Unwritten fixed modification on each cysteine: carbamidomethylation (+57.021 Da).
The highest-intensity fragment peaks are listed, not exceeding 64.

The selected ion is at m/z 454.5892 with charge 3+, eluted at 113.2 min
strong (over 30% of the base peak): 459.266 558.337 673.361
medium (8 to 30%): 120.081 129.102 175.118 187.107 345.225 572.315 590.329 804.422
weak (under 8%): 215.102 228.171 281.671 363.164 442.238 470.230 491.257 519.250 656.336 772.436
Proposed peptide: VKGGFTVDVNGIR
Confidence in the match: 98%
Modifications: none; Monoisotopic mass: 1360.7463 Da; Error: -0.4 ppm; Bonds covered: 7 of 12; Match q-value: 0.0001; From protein: 30S ribosomal protein S1 (rpsA, Q88M03); Location: 134-146; Organism: Pseudomonas putida; Observed mass: 1360.746 Da; Residues whose order the peaks leave open: V1-K2, G3-T6, G11-I12
Marked peaks:
ion	m/z
y6	673.361
y4	459.266
y5	558.337
b6	590.329
y1	175.118
int VD-CO	187.107
y3	345.225
b8	804.422
b6-H2O	572.315
imm F	120.081
y6-NH3	656.336
y4-NH3	442.238
int VD	215.102
b2	228.171
y7	772.436
int GGFT	363.164

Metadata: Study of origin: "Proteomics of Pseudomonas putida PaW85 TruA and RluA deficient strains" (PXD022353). Material from Pseudomonas putida KT2440 was analysed. The sample: strain: PaW85 (KT2440 isogenic); material: whole cells; genotype: wild type; medium: M9 glucose + casamino acids; time: mid-log phase. The sample was digested using trypsin. MS/MS acquired on LTQ Orbitrap XL.